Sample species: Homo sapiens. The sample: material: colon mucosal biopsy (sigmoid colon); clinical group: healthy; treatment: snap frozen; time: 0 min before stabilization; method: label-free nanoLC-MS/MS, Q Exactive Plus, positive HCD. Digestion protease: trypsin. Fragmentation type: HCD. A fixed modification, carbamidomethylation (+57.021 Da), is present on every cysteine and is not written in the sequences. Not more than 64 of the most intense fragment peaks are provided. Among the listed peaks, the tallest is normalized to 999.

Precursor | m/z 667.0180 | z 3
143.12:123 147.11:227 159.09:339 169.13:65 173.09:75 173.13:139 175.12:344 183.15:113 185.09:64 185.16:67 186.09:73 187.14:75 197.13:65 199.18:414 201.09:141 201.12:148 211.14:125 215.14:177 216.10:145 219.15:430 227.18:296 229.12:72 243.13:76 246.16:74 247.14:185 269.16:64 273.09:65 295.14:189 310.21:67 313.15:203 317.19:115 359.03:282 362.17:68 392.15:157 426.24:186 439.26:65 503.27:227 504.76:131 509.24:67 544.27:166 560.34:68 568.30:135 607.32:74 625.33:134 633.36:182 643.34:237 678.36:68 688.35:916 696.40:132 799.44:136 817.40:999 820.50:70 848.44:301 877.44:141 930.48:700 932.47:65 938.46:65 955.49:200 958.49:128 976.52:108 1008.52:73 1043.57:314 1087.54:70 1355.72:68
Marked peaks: y1+ +R (175.12) | y2+ +A (246.16) | y3+ +A (317.19) | y4+ +W (503.27) | y6+ +GQ (688.35) | y7+ +E (817.40) | y8+ +L (930.48) | y9+ +I (1043.57) | y12+ +PSQ (1355.72) | y12++ (678.36) | b6+ (544.27) | b7+ +V (643.34) | b10+ +PSQ (955.49) | b7-H2O+ (625.33) | b10-NH3+ (938.46) | internal VP-CO (169.13) | internal PS (185.09) | internal NA (186.09) | internal VP (197.13) | internal IL-CO (199.18) | internal LE-CO (215.14) | internal SQ (216.10) | internal IL (227.18) | internal LE (243.13) | internal PSQ-H2O (295.14) | internal PSQ (313.15) | internal PSQI (426.24) | W immonium (159.09)
Match: STGLNAVPSQILEGQWAAR via the M+1 peak (90%)
Modifications: none
Elemental formula: C87H140N26O28
Theoretical neutral mass: 1997.0330 Da
Matched intensity: 60%
Cleavages seen: 10 of 18
From protein: Integrin alpha-V (ITGAV, P06756)
Position in protein: 410-428
Protein's organism: Homo sapiens
Neutral mass: 1998.032 Da (M+1 peak)